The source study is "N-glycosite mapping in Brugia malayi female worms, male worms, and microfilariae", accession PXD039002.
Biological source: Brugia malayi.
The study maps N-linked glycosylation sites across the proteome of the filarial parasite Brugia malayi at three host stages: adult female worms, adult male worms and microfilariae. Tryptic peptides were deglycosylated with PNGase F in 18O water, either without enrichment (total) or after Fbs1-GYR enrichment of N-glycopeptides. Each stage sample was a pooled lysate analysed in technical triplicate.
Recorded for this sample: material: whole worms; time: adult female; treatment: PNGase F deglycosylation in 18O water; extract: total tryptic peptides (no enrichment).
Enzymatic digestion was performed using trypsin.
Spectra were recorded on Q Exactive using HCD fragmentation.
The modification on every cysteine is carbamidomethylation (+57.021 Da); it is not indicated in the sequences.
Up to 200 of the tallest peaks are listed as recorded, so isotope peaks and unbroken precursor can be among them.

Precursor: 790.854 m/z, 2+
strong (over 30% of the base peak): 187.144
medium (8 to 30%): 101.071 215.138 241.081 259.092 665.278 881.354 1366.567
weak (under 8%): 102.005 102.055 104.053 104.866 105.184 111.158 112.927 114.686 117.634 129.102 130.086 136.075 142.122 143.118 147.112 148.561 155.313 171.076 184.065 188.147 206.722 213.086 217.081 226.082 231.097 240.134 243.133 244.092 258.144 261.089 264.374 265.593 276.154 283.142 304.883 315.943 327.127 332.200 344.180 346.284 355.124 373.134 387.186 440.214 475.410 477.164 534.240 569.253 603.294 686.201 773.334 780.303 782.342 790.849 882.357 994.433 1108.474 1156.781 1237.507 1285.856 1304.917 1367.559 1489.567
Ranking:
1) TIEENLTDMEEEK, 99%
Elemental formula: C64H105N15O29S; Bonds covered: 10 of 12; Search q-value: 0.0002; Species: Brugia malayi; Precursor neutral mass: 1579.693 Da; Residues the ladder does not order: T1-I2
Peak identities:
  147.112 y1
  276.154 y2
  534.240 y4
  665.278 y5
  780.303 y6
  881.354 y7
  994.433 y8
  1108.474 y9
  1237.507 y10
  1366.567 y11
  215.138 b2
  344.180 b3
  129.102 y1-H2O
  130.086 y1-NH3
  258.144 y2-H2O
  387.186 y3-H2O
  569.253 b5-H2O
  187.144 a2
  782.342 prec-NH3++
  790.849 prec++
  217.081 internal-TD
  226.082 internal-EN-H2O
  231.097 internal-EE-CO
  241.081 internal-EE-H2O
  243.133 internal-IE
  244.092 internal-EN
  259.092 internal-EE
  261.089 internal-ME
  355.124 internal-EEN-H2O
  373.134 internal-EEN
  477.164 internal-TDME
  102.055 Imm-E
  104.053 Imm-M
  188.147 a2 M+1
  882.357 y7 M+1
  1367.559 y11 M+1